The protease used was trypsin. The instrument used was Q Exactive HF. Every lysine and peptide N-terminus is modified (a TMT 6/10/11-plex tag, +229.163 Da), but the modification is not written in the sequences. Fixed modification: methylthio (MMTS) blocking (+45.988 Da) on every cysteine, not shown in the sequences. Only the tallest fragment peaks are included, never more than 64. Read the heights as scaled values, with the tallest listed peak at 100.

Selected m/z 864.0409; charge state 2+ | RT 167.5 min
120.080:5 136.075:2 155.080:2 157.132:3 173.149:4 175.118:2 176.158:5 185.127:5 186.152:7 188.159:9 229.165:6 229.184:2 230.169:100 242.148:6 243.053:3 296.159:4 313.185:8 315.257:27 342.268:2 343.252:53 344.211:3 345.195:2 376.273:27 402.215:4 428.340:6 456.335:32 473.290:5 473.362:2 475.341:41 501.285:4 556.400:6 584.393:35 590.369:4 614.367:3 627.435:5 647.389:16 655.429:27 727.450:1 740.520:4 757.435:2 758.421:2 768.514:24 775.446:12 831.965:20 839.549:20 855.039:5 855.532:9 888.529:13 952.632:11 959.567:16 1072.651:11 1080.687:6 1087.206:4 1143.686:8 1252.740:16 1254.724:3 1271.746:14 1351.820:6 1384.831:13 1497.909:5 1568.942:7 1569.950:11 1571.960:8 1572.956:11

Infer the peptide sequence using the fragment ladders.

The neutral mass is 1726.067 Da for the 2+ precursor at m/z 864.0409.

y ions, from the C-terminus, starting at water plus a proton (19.018):
y1 376.273: +357.255 = K(+229.16)
y2 475.341: +99.068 = V
y3 590.369: +115.028 = D
y4 647.389: +57.020 = G
y5 775.446: +128.057 = Q
y6 888.529: +113.083 = L/I
y7 959.567: +71.038 = A
y8 1072.651: +113.084 = L/I
y9 1143.686: +71.035 = A
y10 1271.746: +128.060 = Q
y11 1384.831: +113.085 = L/I
Gap from the last y ion to MH+: 342.24 = L/I with the terminal +229.16

b series read N-terminus first; origin at a proton (1.007):
b1 343.252: +342.245 = L/I with the terminal +229.16
b2 456.335: +113.083 = L/I
b3 584.393: +128.058 = Q
b4 655.429: +71.036 = A
b5 768.514: +113.085 = L/I
b6 839.549: +71.035 = A
b7 952.632: +113.083 = L/I
b8 1080.687: +128.055 = Q
b10 1252.740: +172.053 = a gap that fits D + G (order open)
Step from the last b ion to MH+ less water: 456.32 = a gap that fits K(+229.16) + V (order open)

Sequence matched: LIQALALQGDVK (theoretical mass 1726.076 Da). Caveat: nothing in these steps tells L from I.

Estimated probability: 99%
What each peak is:
ion	m/z
intact tag	230.169
b1	343.252
y2	475.341
b3	584.393
b2	456.335
b4	655.429
y1	376.273
a1	315.257
b5	768.514
b6	839.549
b10	1252.740
y7	959.567
y4	647.389
y10	1271.746
y11	1384.831
y6	888.529
y5	775.446
y8	1072.651
b7	952.632
precursor-NH3++	855.532
y9	1143.686
internal IQA	313.185
internal IQ	242.148
b8	1080.687
a2	428.340
a3	556.400
precursor-H2O++	855.039
internal AL	185.127
a4	627.435
y3	590.369
a5	740.520
y10-NH3	1254.724
internal AL-CO	157.132
y5-NH3	758.421
y5-H2O	757.435